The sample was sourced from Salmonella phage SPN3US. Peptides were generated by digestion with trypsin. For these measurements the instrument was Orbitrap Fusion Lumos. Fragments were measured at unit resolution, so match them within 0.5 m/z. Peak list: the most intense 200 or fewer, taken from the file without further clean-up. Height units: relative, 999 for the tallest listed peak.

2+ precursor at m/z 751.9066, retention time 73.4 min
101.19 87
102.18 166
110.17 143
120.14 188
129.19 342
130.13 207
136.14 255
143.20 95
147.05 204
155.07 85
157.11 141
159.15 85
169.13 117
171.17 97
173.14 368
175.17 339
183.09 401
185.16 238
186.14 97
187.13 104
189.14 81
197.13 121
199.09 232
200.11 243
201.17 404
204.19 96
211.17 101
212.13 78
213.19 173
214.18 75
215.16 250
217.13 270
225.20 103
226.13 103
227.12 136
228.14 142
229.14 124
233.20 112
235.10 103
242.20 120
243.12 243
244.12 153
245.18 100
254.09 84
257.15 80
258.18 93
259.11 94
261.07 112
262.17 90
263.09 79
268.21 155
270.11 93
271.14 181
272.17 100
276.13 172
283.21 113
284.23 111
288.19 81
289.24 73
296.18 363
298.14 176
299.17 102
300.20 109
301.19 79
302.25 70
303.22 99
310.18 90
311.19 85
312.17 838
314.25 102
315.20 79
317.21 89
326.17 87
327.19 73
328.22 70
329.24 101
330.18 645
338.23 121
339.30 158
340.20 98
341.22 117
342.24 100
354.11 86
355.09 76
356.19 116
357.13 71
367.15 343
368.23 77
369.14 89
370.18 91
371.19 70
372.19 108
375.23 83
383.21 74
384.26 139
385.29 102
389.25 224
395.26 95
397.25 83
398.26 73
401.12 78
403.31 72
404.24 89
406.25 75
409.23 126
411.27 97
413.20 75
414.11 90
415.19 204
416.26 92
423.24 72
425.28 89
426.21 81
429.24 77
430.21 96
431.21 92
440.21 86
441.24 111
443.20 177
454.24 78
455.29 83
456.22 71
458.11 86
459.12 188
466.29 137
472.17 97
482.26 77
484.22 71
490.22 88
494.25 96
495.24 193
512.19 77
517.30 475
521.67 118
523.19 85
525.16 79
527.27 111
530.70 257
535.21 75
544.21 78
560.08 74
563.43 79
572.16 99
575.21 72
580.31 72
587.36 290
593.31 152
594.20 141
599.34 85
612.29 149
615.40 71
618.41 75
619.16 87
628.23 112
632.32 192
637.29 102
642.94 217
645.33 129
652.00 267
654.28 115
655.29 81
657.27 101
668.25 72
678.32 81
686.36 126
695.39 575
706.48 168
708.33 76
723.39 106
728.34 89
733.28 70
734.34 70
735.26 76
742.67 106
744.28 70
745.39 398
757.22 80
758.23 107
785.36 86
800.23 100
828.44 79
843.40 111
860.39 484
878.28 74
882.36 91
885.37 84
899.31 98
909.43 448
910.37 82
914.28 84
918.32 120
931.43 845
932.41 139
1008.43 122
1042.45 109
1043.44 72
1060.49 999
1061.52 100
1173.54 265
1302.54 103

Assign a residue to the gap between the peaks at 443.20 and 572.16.
gap=128.96; residue=glutamate (E); residue mass=129.04

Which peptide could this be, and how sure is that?
ISEIEADLDKLTR, probability 99%

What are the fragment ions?
  173.14 a2
  175.17 y1
  183.09 b2-H2O
  201.17 b2
  259.11 y2-NH3
  276.13 y2
  312.17 b3-H2O
  330.18 b3
  372.19 y3-NH3
  389.25 y3
  415.19 a4
  443.20 b4
  517.30 y4
  544.21 a5
  572.16 b5
  632.32 y5
  695.39 y12^2
  745.39 y6
  758.23 b7
  843.40 y7-NH3 or a8
  860.39 y7
  931.43 y8
  932.41 y8+i
  1060.49 y9
  1061.52 y9+i
  1173.54 y10
  1302.54 y11

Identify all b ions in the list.
b2, b3, b4, b5 and b7.